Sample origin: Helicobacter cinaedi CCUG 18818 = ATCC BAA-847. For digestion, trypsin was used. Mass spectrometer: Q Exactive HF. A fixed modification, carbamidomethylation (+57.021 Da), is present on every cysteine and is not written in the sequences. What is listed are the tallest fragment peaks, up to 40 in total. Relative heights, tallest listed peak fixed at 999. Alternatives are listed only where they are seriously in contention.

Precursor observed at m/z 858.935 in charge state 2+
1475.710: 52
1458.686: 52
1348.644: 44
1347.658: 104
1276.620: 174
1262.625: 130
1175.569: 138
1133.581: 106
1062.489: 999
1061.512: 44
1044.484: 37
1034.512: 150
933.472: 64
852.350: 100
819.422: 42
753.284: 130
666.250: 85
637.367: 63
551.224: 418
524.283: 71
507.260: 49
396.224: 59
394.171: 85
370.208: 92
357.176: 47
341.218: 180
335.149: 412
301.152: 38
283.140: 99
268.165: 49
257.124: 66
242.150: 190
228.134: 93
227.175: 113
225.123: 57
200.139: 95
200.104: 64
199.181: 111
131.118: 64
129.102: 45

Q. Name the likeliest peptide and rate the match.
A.
1. LQQATLPIVSN(deam)TDCR - very high, 99%

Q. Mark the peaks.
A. y2 (335.149), y4 (551.224), y5 (666.250), y6 (753.284), y7 (852.350), y9 (1062.489), y10 (1175.569), y11 (1276.620), y12 (1347.658), y13 (1475.710), b2 (242.150), b3 (370.208), y9-H2O (1044.484), y13-NH3 (1458.686), b2-NH3 (225.123), b5-H2O (524.283), b6-H2O (637.367), int. QA (200.104), int. QQ (257.124), int. QAT-H2O (283.140), int. QAT (301.152)

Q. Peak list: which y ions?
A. y2, y4, y5, y6, y7, y9, y10, y11, y12 and y13.

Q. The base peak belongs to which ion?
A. m/z 1062.489 is identified as y9, representing the last 9 residues (PIVSNTDCR), charge 1+.